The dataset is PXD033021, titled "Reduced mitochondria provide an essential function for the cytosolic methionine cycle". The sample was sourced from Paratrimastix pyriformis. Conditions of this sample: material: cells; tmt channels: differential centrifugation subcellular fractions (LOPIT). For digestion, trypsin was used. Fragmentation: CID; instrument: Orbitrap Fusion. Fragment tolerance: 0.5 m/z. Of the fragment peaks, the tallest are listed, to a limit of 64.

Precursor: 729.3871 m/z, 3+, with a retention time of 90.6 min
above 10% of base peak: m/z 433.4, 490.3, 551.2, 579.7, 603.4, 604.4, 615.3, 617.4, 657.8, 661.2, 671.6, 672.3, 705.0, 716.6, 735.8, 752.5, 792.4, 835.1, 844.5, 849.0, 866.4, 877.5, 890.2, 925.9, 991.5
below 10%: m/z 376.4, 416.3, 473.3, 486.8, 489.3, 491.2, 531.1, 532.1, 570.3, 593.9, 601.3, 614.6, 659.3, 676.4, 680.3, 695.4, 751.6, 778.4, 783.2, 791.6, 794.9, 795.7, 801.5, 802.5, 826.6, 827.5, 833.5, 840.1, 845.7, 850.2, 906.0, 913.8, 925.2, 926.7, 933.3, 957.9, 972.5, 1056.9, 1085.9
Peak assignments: 376.4 y1, 416.3 y2-NH3, 433.4 y2, 473.3 y3-NH3, 489.3 b2, 490.3 y3, 491.2 y3 M+1, 551.2 b7(2+), 579.7 b8(2+), 603.4 y4, 615.3 b9(2+), 672.3 b10(2+), 676.4 y11(2+), 716.6 y5, 735.8 b11(2+), 792.4 b12(2+) or y13(2+), 826.6 y6-H2O, 827.5 y6-NH3, 844.5 y6, 845.7 y6 M+1, 849.0 b13(2+), 877.5 b14(2+), 890.2 y15-H2O(2+), 906.0 b15(2+), 972.5 b6
Proposed peptide: [+229.1629]-C[+57.0215]VDAC[+57.0215]HEGAIQLIGGK[+229.1629] [very strong]
Mods: a TMT 6/10/11-plex tag on the N-terminus, carbamidomethylation on C1, carbamidomethylation on C5 and a TMT 6/10/11-plex tag on K16; Mass error: +0.2 ppm; Bond coverage: 12 of 15; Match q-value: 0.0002; Observed mass: 2185.139 Da